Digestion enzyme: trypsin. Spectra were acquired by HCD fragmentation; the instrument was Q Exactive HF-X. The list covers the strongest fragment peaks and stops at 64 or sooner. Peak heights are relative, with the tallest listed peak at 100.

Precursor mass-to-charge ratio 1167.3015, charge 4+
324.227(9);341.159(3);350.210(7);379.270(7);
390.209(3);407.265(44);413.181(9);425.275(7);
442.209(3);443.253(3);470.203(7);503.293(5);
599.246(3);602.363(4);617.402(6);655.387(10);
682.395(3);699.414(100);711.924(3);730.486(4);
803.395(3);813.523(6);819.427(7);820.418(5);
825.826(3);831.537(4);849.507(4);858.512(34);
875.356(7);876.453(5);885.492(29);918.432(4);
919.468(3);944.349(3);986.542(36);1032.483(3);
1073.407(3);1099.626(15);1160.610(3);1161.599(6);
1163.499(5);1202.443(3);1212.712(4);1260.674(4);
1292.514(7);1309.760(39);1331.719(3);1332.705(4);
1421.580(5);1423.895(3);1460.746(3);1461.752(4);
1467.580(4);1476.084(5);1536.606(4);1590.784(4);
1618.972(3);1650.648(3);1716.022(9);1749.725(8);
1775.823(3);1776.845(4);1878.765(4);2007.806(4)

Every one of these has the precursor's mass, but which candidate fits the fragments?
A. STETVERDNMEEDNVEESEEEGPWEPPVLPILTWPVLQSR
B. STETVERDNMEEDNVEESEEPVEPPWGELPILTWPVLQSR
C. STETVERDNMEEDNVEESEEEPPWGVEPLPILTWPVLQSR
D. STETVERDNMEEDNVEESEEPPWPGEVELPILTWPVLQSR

Choice A (STETVERDNMEEDNVEESEEEGPWEPPVLPILTWPVLQSR). Totals of matched b and y ions: 27 for A, 24 for B, 24 for C and 24 for D.

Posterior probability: 0.99
Fragment annotation:
324.23,int. LPI
341.16,int. GPW
350.21,y6²⁺
390.21,y3
407.27,int. PPVL
413.18,int. PWE
425.28,int. PILT
443.25,y7²⁺
470.20,int. EGPW
503.29,y4
602.36,y5
617.40,int. PPVLPI
655.39,y11²⁺
682.40,y6-NH3
699.41,y6
711.92,y12²⁺
803.40,b7
825.83,b14²⁺
849.51,y15-H2O²⁺
858.51,y15²⁺
875.36,b15²⁺
885.49,y7
986.54,y8
1099.63,y9
1163.50,b10
1212.71,y10
1309.76,y11
1421.58,b12
1467.58,b25-NH3²⁺
1476.08,b25²⁺
1536.61,b13
1618.97,y14
1650.65,b14
1716.02,y15
1749.73,b15
1878.77,b16
2007.81,b17